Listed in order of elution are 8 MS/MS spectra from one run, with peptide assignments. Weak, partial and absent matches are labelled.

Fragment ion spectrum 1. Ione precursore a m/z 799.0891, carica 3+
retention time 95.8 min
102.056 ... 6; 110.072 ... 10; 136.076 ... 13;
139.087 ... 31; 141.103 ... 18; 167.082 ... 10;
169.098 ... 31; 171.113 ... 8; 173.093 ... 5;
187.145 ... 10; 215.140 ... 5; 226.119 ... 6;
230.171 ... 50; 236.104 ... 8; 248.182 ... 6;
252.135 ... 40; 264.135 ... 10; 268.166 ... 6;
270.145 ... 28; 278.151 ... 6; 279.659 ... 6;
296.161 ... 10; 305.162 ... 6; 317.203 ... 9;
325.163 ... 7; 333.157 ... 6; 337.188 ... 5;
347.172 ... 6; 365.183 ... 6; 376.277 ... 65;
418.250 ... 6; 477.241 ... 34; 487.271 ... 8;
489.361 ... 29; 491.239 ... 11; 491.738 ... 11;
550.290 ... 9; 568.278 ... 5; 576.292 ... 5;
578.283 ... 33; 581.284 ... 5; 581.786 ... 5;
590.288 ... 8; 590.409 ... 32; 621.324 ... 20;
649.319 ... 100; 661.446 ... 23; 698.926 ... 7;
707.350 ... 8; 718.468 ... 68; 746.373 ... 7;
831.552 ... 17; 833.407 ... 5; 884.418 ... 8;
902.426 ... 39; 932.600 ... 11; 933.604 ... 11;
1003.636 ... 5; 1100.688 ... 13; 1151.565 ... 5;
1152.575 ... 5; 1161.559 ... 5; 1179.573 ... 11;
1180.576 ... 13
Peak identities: y1+ (376.277); y2+ (489.361); y3+ (590.409); y4+ (661.446); y5+ (718.468); y6+ (831.552); y7+ (932.600); y8+ (1003.636); y9+ (1100.688); b1+ (317.203); b2+ (418.250); b3+ (578.283); b4+ (649.319); b5+ (746.373); b6+ (833.407); b7-H3PO4+ (902.426); a3+ (550.290); a4+ (621.324); int. AP-CO (141.103); int. AP (169.098); int. LG (171.113); int. AT (173.093); int. TL-CO (187.145); int. TL (215.140); int. TPA-H2O (252.135); int. TPA (270.145); int. PPT-H2O (278.151); int. PPT (296.161); tag ion (230.171); y7+ iso1 (933.604)
Matches: {"(+229.16)-STC(+57.02)APSS(+79.97)PPTPATLGATIK(+229.16)": "90%", "(+229.16)-STC(+57.02)APSSPPT(+79.97)PATLGATIK(+229.16)": "5%"}
Too few site-determining ions to place the modification firmly.
Calculated monoisotopic mass: 2394.2272 Da; Observed mass: 2394.245 Da

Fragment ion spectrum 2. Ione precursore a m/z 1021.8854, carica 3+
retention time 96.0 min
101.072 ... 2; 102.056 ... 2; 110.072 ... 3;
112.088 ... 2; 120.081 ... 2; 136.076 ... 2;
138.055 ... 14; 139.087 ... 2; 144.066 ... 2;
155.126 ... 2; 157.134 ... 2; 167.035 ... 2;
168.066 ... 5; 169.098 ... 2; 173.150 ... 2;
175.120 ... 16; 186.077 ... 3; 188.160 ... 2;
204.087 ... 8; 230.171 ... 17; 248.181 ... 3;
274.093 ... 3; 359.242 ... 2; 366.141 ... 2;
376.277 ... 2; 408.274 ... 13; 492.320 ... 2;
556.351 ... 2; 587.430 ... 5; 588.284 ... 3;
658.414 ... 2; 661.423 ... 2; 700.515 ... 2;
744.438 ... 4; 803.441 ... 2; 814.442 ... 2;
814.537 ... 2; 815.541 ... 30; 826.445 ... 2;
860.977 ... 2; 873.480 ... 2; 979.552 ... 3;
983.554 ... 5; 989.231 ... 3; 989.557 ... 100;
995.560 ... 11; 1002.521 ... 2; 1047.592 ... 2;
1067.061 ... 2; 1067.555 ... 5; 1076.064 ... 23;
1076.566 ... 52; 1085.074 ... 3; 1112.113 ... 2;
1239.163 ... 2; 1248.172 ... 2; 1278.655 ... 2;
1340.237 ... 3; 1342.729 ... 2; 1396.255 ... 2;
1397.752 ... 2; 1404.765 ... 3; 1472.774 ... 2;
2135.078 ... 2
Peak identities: y1+ (175.120); y3+ (359.242); y7+ (744.438); y8+ (873.480); y9+ (1002.521); y12+ (1342.729); y14++ (814.442); b1+ (587.430); b2+ (700.515); b3+ (815.541); b3++ (408.274); b5++ (492.320); b6++ (556.351); y20-H3PO4++ (1076.064); parent-H3PO4+++ (989.231); Imm-Q (101.072); Imm-E (102.056); Imm-R-NH3 (112.088); tag ion (230.171); y20-H3PO4++ iso1 (1076.566)
Matches: {"(+229.16)-K(+229.16)LDPAQSAS(+79.97)RENLLEEQGSIALR": "60%", "(+229.16)-K(+229.16)LDPAQS(+79.97)ASRENLLEEQGSIALR": "35%"}
Too few site-determining ions to place the modification firmly.
Observed mass: 3062.634 Da

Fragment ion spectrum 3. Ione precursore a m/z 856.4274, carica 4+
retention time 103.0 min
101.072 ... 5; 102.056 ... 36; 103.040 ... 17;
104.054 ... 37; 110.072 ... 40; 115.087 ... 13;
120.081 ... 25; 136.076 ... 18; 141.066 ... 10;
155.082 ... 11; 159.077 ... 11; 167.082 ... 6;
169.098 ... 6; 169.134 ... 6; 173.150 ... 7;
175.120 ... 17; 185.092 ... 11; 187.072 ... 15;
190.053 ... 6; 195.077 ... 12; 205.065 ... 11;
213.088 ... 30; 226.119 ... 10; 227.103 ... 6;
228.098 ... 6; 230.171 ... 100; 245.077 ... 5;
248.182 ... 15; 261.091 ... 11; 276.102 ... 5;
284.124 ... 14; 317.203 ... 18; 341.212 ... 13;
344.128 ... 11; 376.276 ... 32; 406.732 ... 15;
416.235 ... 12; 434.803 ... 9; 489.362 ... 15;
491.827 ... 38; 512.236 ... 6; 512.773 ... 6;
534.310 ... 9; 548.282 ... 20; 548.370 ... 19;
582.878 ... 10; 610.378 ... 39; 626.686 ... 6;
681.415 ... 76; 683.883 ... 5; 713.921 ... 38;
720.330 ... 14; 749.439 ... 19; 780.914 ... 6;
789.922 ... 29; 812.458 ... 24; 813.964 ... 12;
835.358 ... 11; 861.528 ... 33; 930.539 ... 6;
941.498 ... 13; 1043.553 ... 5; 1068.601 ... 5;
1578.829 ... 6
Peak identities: y1+ (376.276); y2+ (489.362); y6+ (861.528); b1+ (317.203); b4+ (610.378); b5+ (681.415); b6+ (812.458); b7+ (941.498); y8-H3PO4++ (534.310); y11-H3PO4++ (683.883); y13-H3PO4+ (1578.829); y13-H3PO4++ (789.922); int. GM(+15.99)A (276.102); int. PDA (284.124); int. PDALD (512.236); Imm-E (102.056); Imm-M (104.054); Imm-H (110.072); tag ion (230.171)
Matches: {"(+229.16)-SPPVAMETASTGM(+15.99)AAVPDALDHS(+79.97)PSSTLK(+229.16)": "90%"}
Calculated monoisotopic mass: 3421.6552 Da; Observed mass: 3421.680 Da

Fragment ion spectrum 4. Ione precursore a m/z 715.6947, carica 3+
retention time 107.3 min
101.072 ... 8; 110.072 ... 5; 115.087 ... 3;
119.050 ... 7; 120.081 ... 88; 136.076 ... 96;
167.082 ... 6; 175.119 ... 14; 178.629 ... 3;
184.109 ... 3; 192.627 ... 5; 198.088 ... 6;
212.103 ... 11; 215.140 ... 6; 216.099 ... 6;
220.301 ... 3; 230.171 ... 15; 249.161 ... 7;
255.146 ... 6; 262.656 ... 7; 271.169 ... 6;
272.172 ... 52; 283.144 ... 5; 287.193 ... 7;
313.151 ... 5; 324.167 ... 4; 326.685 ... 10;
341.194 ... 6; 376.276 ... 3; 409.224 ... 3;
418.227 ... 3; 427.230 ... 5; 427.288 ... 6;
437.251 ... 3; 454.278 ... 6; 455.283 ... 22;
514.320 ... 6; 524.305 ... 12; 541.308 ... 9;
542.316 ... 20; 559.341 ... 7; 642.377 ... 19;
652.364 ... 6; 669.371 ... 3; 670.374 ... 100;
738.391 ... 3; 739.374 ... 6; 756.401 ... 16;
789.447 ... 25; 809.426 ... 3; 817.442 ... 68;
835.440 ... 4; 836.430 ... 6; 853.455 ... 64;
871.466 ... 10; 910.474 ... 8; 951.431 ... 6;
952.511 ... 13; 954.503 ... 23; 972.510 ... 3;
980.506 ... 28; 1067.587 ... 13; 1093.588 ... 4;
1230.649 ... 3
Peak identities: y1+ (175.119); y2+ (272.172); y8+ (951.431); b1+ (287.193); b3+ (455.283); b4+ (542.316); b5+ (670.374); b6+ (817.442); b7+ (980.506); b8+ (1093.588); y2-NH3+ (255.146); y3-H3PO4+ (341.194); y4-H3PO4+ (454.278); y5-H3PO4+ (541.308); y7-H3PO4+ (756.401); y8-H3PO4+ (853.455); y8-H3PO4++ (427.230); y9-H3PO4+ (954.503); y10-H3PO4+ (1067.587); y11-H3PO4+ (1230.649); b4-H2O+ (524.305); b5-H2O+ (652.364); a3+ (427.288); a4+ (514.320); a5+ (642.377); a6+ (789.447); a7+ (952.511); int. PN-CO (184.109); int. SQ-H2O (198.088); int. PN (212.103); int. IT (215.140); int. SQ (216.099); int. TPN (313.151); Imm-Q (101.072); Imm-F (120.081); Imm-Y (136.076); tag ion (230.171)
Matches: {"(+229.16)-GPASQFYITPNTSLS(+79.97)PR": "98%"}
Calculated monoisotopic mass: 2144.0506 Da; Observed mass: 2144.062 Da

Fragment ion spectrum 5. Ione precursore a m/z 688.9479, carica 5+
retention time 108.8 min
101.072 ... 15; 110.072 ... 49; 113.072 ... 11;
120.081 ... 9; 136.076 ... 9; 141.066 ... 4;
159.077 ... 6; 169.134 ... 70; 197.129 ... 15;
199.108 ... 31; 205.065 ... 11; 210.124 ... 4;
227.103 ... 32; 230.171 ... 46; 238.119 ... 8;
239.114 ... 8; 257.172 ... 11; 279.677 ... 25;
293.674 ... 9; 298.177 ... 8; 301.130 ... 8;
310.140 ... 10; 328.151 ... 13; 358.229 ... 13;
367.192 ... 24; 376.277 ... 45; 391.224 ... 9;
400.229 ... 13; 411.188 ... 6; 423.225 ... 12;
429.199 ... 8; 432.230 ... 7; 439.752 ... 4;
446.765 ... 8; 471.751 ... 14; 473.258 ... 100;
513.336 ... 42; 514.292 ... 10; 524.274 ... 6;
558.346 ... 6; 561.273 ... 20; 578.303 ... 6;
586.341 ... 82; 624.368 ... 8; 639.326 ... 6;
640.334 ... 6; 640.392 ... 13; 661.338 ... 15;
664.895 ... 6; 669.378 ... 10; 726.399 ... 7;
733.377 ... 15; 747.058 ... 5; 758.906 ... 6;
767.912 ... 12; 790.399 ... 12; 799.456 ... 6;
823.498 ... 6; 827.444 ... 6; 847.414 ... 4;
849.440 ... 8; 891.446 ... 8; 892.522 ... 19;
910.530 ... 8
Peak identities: y1+ (376.277); y2+ (513.336); y2++ (257.172); b1+ (358.229); b2+ (473.258); b3+ (586.341); b4+ (733.377); b5+ (790.399); b6+ (891.446); y3-NH3+ (624.368); y5-H3PO4+ (823.498); y6-H3PO4+ (910.530); b4-CH4SO+ (669.378); b5-CH4SO+ (726.399); b6-CH4SO+ (827.444); a3+ (558.346); int. GT-H2O (141.066); int. GT (159.077); int. PV-CO (169.134); int. PV (197.129); int. TP (199.108); int. M(+15.99)G (205.065); int. PE (227.103); int. HT (239.114); int. TPV (298.177); int. YH (301.130); int. PET-H2O (310.140); int. PET (328.151); int. PVPE (423.225); int. PETT (429.199); int. PVPET (524.274); Imm-Q (101.072); Imm-H (110.072); Imm-F (120.081); Imm-Y (136.076); tag ion (230.171)
Matches: {"(+229.16)-QDIM(+15.99)GTPVPETTLYHTFQQSS(+79.97)LQHK(+229.16)": "65%", "(+229.16)-QDIM(+15.99)GTPVPETTLYHTFQQS(+79.97)SLQHK(+229.16)": "15%", "none of these": "20%"}
Too few site-determining ions to place the modification firmly.
Observed mass: 3439.703 Da

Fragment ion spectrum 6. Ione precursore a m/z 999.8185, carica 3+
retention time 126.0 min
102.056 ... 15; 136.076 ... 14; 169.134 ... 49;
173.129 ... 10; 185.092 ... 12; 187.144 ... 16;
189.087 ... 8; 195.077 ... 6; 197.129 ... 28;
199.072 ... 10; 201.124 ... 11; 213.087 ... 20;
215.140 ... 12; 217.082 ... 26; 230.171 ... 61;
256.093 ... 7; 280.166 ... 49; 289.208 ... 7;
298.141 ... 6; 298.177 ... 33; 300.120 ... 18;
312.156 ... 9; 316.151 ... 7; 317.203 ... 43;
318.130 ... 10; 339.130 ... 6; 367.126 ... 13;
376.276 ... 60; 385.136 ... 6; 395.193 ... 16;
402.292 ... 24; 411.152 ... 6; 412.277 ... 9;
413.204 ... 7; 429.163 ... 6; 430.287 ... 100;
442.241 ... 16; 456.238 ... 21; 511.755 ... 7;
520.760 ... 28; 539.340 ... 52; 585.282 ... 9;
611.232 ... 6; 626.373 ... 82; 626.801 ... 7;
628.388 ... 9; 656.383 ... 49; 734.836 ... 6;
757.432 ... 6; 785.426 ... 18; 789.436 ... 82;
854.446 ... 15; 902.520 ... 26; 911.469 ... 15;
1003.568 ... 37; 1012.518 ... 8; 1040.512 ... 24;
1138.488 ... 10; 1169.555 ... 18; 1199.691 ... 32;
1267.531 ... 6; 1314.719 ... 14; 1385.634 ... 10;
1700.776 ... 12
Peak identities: y1+ (376.276); y2+ (539.340); y3+ (626.373); y4+ (789.436); y5+ (902.520); y6+ (1003.568); y8+ (1199.691); y9+ (1314.719); b1+ (317.203); b2+ (430.287); b4+ (656.383); b5+ (785.426); b8+ (1138.488); b9+ (1267.531); b2-H2O+ (412.277); b6-H3PO4+ (854.446); b7-H3PO4+ (911.469); b8-H3PO4+ (1040.512); b9-H3PO4+ (1169.555); b11-H3PO4+ (1385.634); b14-H3PO4+ (1700.776); a1+ (289.208); a2+ (402.292); a4+ (628.388); a5+ (757.432); int. PV-CO (169.134); int. TV-CO (173.129); int. DP-CO (185.092); int. TL-CO (187.144); int. TD-CO (189.087); int. PV (197.129); int. TD-H2O (199.072); int. TV (201.124); int. DP (213.087); int. TL (215.140); int. TD (217.082); int. PVT-H2O (280.166); int. DTV-H2O (298.141); int. PVT (298.177); int. TDT-H2O (300.120); int. VDP (312.156); int. DTV (316.151); int. TDT (318.130); int. TVDP (413.204); Imm-E (102.056); Imm-Y (136.076); tag ion (230.171)
Matches: {"(+229.16)-SLPEES(+79.97)GEETDTVDPVTLYSYK(+229.16)": "99%"}
Calculated monoisotopic mass: 2996.4197 Da; Observed mass: 2996.434 Da

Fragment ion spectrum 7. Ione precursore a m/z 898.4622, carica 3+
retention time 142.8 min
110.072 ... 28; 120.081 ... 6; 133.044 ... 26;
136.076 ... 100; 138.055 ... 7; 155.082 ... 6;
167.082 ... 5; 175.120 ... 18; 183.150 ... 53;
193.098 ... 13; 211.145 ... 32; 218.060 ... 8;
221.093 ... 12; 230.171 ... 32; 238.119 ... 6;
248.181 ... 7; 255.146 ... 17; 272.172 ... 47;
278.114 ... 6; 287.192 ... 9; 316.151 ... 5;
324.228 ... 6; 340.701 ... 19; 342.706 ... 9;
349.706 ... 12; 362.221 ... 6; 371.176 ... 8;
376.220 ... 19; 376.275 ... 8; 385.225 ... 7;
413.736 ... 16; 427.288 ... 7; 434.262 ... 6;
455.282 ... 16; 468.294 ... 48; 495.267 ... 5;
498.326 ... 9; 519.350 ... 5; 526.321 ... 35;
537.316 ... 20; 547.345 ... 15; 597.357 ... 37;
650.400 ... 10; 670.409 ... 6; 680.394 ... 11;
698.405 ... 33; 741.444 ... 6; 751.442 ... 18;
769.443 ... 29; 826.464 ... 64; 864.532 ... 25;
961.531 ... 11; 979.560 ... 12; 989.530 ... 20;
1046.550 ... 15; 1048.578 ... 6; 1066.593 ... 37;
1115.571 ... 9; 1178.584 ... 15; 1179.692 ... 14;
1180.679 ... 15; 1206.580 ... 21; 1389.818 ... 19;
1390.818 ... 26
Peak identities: y1+ (175.120); y2+ (272.172); y4+ (468.294); b1+ (287.192); b3+ (455.282); b4+ (526.321); b5+ (597.357); b6+ (698.405); b7+ (769.443); b8+ (826.464); b9+ (989.530); b10+ (1046.550); b11+ (1206.580); y2-NH3+ (255.146); y5-H3PO4+ (537.316); y6-H3PO4+ (650.400); y8-H3PO4+ (864.532); y9-H3PO4+ (979.560); y10-H3PO4+ (1066.593); y13-H3PO4+ (1389.818); b6-H2O+ (680.394); a3+ (427.288); a4+ (498.326); a6+ (670.409); a7+ (741.444); a9+ (961.531); a11+ (1178.584); int. PL-CO (183.150); int. GY-CO (193.098); int. PL (211.145); int. GC(+57.02) (218.060); int. GY (221.093); int. GYG (278.114); int. LSD (316.151); int. PLL (324.228); int. C(+57.02)PL (371.176); Imm-C(cam) (133.044); Imm-Y (136.076); tag ion (230.171); y13-H3PO4+ iso1 (1390.818)
Matches: {"(+229.16)-GPAAATAGYGC(+57.02)PLLSDLTLS(+79.97)PVPR": "99%"}
Calculated monoisotopic mass: 2692.3498 Da; Observed mass: 2692.365 Da

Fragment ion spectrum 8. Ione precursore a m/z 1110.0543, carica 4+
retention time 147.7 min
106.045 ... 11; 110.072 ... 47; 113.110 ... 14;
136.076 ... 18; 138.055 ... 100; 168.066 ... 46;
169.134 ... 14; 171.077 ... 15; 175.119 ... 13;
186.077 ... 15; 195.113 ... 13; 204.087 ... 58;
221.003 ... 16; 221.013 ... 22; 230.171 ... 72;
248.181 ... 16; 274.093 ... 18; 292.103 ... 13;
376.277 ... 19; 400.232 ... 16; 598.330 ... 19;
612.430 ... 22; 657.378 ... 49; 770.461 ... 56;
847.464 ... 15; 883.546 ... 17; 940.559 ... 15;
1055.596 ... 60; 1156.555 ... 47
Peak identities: y1+ (175.119); y3+ (400.232); y5+ (598.330); b4+ (657.378); b5+ (770.461); b6+ (883.546); b7+ (940.559); b8+ (1055.596); y21-H3PO4++ (1156.555); Imm-H (110.072); tag ion (230.171)
Matches: {"(+229.16)-EALNIIGDISTSTVSTPVPPPVDDTWLQNTSGHS(+79.97)PTPQR": "40%", "(+229.16)-EALNIIGDISTSTVSTPVPPPVDDTWLQNTS(+79.97)GHSPTPQR": "10%", "none of these": "50%"}
Too few site-determining ions to place the modification firmly.
Observed mass: 4436.188 Da

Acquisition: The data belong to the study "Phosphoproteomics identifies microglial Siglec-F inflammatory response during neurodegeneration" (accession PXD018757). The sample was obtained from Mus musculus. The sample: method: TMT labelled, phosphopeptide enrichment, LC-MS/MS. The enzyme used for digestion was trypsin. Fragmentation type: HCD.